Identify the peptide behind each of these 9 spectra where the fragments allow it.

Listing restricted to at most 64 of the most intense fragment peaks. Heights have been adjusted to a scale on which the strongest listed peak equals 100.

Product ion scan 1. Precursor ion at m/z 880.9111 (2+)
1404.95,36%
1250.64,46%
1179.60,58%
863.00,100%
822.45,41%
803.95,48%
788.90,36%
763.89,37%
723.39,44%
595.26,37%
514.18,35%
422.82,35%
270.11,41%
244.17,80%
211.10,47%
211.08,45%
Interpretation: IT[Phospho]SEAEDLVANFFPK (confidence 75%); alternatively ITS[Phospho]EAEDLVANFFPK (confidence 15%)
Assigned peaks, taking the likeliest candidate:
244.17	y2
822.45	y7
1179.60	y10
1250.64	y11

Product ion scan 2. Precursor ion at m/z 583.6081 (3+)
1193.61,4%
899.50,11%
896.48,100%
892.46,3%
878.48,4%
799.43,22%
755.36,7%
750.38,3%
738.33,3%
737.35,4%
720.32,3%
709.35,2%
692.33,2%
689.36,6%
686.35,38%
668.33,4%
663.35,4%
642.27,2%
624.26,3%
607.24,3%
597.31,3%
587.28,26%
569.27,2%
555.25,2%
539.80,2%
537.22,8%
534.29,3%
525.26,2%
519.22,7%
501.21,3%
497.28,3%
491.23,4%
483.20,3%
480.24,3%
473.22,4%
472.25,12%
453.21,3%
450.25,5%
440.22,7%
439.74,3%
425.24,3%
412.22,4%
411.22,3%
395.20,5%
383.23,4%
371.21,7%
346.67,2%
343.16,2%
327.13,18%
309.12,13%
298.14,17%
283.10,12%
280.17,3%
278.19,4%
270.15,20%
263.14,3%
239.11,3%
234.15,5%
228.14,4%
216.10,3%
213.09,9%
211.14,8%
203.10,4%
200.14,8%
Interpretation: ETNLDS[Phospho]LPLVDTHSK (confidence 98%)
PTMs: phosphorylation on S6 | Calculated mass: 1747.8030 Da | Share of listed intensity explained: 66% | Bond coverage: 7 of 14
Assigned peaks:
200.14	internal NL-CO
203.10	a2
211.14	internal LP
213.09	b2-H2O
216.10	internal TN
228.14	internal NL
234.15	y2
239.11	internal TH
327.13	b3-H2O
343.16	internal NLD
371.21	y3
425.24	internal PLVD
439.74	y8-H2O++
440.22	b4-H2O
453.21	internal VDTH
472.25	y4
491.23	internal S[Phospho]LPL
539.80	y10-H3PO4++
555.25	b5-H2O
569.27	y5-H2O
587.28	y5
597.31	y11-H3PO4++
642.27	b6-H3PO4
663.35	internal PLVDTH
668.33	y6-H2O
686.35	y6
709.35	b13-H3PO4++
755.36	b7-H3PO4
799.43	y7
878.48	y8-H2O
896.48	y8
1193.61	y11-H3PO4

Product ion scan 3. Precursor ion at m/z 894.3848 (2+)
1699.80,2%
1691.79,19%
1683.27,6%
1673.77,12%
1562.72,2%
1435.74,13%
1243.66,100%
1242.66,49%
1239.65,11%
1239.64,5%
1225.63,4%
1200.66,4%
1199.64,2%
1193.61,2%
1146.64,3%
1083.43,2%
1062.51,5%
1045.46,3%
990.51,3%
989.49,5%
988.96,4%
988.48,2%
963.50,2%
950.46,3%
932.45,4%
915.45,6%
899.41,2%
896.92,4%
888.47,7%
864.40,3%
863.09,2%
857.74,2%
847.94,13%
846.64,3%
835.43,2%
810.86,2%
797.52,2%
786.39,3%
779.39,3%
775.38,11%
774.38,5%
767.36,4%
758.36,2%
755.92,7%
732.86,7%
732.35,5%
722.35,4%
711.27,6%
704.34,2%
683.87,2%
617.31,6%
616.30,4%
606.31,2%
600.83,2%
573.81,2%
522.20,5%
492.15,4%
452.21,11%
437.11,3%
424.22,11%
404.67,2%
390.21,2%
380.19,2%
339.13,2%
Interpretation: ASS[Phospho]PSPLT[Phospho]IGTPESQR (confidence 15%); alternatively AS[Phospho]SPSPLT[Phospho]IGTPESQR (confidence 10%); alternatively ASS[Phospho]PSPLTIGT[Phospho]PESQR (confidence 5%); alternatively ASSPS[Phospho]PLT[Phospho]IGTPESQR (confidence 5%)
Assigned peaks, taking the likeliest candidate:
390.21	y3
492.15	b5-H2O
616.30	y5
774.38	y7

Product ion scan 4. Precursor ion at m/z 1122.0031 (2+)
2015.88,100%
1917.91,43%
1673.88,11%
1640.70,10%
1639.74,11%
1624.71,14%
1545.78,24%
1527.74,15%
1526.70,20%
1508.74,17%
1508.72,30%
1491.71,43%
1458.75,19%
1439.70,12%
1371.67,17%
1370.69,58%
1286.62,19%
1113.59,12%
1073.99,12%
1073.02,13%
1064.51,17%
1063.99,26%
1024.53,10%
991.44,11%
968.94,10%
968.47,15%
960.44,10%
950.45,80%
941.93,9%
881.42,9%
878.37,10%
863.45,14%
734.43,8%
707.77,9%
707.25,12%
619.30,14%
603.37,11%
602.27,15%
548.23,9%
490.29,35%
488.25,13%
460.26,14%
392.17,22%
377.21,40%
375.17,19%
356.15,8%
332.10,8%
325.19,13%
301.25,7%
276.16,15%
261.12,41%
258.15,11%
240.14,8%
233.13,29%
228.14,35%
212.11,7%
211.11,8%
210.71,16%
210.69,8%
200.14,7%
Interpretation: INPYMSS[Phospho]PC[Carbamidomethyl]HIEMILTEK (confidence 90%); alternatively INPYMS[Phospho]SPC[Carbamidomethyl]HIEMILTEK (confidence 5%)
PTMs: phosphorylation on S7 and carbamidomethylation on C9 | Calculated mass: 2241.9874 Da | Share of listed intensity explained: 54% | Bond coverage: 12 of 17
Assigned peaks, taking the likeliest candidate:
200.14	a2
211.11	b2-NH3
212.11	internal NP
228.14	b2
233.13	internal PY-CO
258.15	y2-H2O
261.12	internal PY
276.16	y2
325.19	b3
375.17	internal NPY
377.21	y3
392.17	internal PYM
460.26	a4
488.25	b4
490.29	y4
602.27	b5-NH3
603.37	y5
619.30	b5
734.43	y6
863.45	y7
878.37	y14++
1073.02	precursor-H3PO4++
1113.59	y9
1370.69	y11
1439.70	y12-H3PO4
1624.71	y13
1917.91	y16-H3PO4
2015.88	y16

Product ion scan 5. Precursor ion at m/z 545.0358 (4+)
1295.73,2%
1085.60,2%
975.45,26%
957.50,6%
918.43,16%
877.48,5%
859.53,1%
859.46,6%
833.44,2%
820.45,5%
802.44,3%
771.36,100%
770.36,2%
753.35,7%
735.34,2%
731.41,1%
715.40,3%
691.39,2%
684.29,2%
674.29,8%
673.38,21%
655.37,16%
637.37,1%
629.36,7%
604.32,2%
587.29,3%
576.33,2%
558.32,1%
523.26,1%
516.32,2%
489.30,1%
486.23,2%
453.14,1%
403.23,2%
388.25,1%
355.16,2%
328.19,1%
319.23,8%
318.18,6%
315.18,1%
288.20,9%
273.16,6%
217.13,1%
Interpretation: KEESLKS[Phospho]PLKPESQLDLR (confidence 90%)
PTMs: phosphorylation on S7 | Calculated mass: 2176.1141 Da | Share of listed intensity explained: 9% | Bond coverage: 8 of 17
Assigned peaks:
288.20	y2
403.23	y3
516.32	y4
715.40	b6
731.41	y6
957.50	y8
1085.60	y9
1295.73	y11

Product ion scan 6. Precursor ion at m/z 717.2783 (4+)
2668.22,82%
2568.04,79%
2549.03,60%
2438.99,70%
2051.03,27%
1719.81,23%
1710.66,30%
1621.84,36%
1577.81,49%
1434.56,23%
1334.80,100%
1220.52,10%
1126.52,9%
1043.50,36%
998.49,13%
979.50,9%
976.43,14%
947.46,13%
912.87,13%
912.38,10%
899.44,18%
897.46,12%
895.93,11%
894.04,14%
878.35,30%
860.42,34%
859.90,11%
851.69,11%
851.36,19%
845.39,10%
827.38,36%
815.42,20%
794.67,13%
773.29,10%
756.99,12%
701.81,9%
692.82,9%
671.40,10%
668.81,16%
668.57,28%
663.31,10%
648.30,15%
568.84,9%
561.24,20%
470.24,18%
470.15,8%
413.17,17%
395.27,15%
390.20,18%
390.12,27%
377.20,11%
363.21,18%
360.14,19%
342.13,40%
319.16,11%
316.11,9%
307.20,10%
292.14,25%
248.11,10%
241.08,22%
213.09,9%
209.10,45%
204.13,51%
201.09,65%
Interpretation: AEEGDADEKLFEES[Phospho]DDKEDEDADGK (confidence 90%)
PTMs: phosphorylation on S14 | Calculated mass: 2865.0873 Da | Share of listed intensity explained: 28% | Bond coverage: 6 of 24
Assigned peaks:
201.09	b2
204.13	y2
316.11	internal EEG
319.16	y3
390.20	y4
561.24	y10++
878.35	y8
912.38	y16-H3PO4++
976.43	y17-H3PO4++
1434.56	y13-H3PO4
1710.66	y15-H3PO4
2438.99	y22-H3PO4
2568.04	y23-H3PO4

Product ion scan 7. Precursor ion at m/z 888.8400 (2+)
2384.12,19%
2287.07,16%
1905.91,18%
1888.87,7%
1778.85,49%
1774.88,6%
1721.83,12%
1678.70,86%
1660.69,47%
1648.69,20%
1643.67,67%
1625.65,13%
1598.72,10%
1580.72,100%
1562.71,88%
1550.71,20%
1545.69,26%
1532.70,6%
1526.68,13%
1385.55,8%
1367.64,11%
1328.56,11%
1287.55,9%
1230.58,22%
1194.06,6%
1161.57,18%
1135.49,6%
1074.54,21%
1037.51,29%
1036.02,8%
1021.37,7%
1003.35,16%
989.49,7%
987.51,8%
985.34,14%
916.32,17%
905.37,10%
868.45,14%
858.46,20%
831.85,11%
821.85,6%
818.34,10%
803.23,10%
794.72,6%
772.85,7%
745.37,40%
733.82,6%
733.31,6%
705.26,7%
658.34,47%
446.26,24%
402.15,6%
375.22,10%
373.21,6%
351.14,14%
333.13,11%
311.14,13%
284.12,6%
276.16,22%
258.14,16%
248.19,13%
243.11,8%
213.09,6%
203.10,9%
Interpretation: S[Phospho]SGHS[Phospho]SSELSPDAVEK (confidence 80%); alternatively SS[Phospho]GHS[Phospho]SSELSPDAVEK (confidence 15%)
Assigned peaks, taking the likeliest candidate:
258.14	y2-H2O
276.16	y2
284.12	internal PDA
351.14	b4-H3PO4
375.22	y3
446.26	y4
658.34	y6
733.31	y13++
745.37	y7
858.46	y8
987.51	y9
1021.37	b10-H3PO4
1074.54	y10
1161.57	y11
1230.58	y12-H3PO4
1328.56	y12
1367.64	y13-H3PO4

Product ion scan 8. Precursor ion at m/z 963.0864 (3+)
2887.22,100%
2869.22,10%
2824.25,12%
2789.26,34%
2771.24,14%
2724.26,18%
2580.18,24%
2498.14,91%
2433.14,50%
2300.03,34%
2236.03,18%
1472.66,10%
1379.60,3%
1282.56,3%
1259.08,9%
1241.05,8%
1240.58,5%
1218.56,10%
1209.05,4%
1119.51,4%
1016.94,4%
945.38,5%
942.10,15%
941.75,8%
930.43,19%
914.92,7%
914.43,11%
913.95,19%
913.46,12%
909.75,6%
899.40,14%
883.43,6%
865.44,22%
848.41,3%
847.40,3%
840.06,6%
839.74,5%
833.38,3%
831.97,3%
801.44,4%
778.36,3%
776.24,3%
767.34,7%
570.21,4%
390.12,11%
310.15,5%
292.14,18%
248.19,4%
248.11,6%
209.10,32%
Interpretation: AHT[Phospho]PTPGIYM[Oxidation]GRPTHSGGGGGGGGGGGGGGGGR (confidence 50%); alternatively AHTPT[Phospho]PGIYM[Oxidation]GRPTHSGGGGGGGGGGGGGGGGR (confidence 10%)
Assigned peaks, taking the likeliest candidate:
209.10	b2
292.14	b3-H3PO4
390.12	b3
570.21	b5-H2O
833.38	y22++
930.43	precursor-H3PO4+++
1016.94	y25++
1240.58	y30-H2O++
1241.05	y30-NH3++
2236.03	y28-CH4SO
2300.03	y28
2498.14	y30

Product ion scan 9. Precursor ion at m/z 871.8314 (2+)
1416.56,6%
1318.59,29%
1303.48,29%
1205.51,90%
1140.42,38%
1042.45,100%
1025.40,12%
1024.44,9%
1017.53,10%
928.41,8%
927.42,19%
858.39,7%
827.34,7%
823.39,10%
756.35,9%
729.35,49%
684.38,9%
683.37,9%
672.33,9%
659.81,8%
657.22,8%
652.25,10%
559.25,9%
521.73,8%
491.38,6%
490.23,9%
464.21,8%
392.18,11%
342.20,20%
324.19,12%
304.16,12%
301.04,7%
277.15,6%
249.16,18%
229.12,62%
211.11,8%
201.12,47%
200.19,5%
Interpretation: EVLYDS[Phospho]EGLS[Phospho]GEER (confidence 99%)
PTMs: phosphorylation on S6 and phosphorylation on S10 | Calculated mass: 1741.6485 Da | Share of listed intensity explained: 53% | Bond coverage: 6 of 13
Assigned peaks:
201.12	a2
211.11	b2-H2O
229.12	b2
249.16	internal LY-CO
277.15	internal LY
304.16	y2
324.19	b3-H2O
342.20	b3
392.18	internal LYD
490.23	y4
559.25	y5-H3PO4
652.25	y11-H3PO4++
657.22	y5
672.33	y6-H3PO4
729.35	y7-H3PO4
827.34	y7
858.39	y8-H3PO4
1025.40	y9-H3PO4
1140.42	y10-H3PO4
1303.48	y11-H3PO4
1416.56	y12-H3PO4

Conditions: In terms of species, the sample is from Homo sapiens. The digesting enzyme was trypsin. Mass spectrometer: Q Exactive HF-X. The software merged each recognised isotope cluster into one peak at charge 1.